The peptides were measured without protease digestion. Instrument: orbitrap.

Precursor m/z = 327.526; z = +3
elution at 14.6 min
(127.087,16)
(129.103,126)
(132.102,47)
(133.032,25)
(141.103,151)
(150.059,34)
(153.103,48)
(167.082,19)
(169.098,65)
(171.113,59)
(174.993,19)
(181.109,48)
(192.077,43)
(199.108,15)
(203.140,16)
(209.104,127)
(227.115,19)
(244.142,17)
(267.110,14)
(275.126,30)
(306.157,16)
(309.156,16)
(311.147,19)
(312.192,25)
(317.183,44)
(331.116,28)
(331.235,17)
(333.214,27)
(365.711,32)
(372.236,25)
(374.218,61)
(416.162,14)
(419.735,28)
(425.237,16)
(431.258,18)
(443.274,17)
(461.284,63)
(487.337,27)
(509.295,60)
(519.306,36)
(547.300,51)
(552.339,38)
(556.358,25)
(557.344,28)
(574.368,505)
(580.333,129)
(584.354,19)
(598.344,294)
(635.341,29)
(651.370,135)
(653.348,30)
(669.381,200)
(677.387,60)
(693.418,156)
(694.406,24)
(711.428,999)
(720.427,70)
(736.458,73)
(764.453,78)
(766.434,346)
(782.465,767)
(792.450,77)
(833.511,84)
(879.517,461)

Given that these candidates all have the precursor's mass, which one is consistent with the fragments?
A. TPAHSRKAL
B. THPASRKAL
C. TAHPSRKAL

Choice A (TPAHSRKAL). Ion matches (b and y): 10 for A, 7 for B and 7 for C.

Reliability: secure, 99%
Peak annotations:
y1 132.10
y2 203.14
y3 331.24
y4 487.34
y5 574.37
y6 711.43
y7 782.47
y8 879.52
b2 199.11
b8^2+ 425.24
y5-H2O 556.36
y5-NH3 557.34
y6-H2O 693.42
y6-NH3 694.41
y7-H2O 764.45
y8-H2O^2+ 431.26
a2 171.11
PA-CO internal 141.10
PA internal 169.10
AH-CO internal 181.11
AH internal 209.10
SR internal 244.14
PAH internal 306.16
SRK internal 372.24
SRKA internal 443.27
HSRK internal 509.30
PAHSRK internal 677.39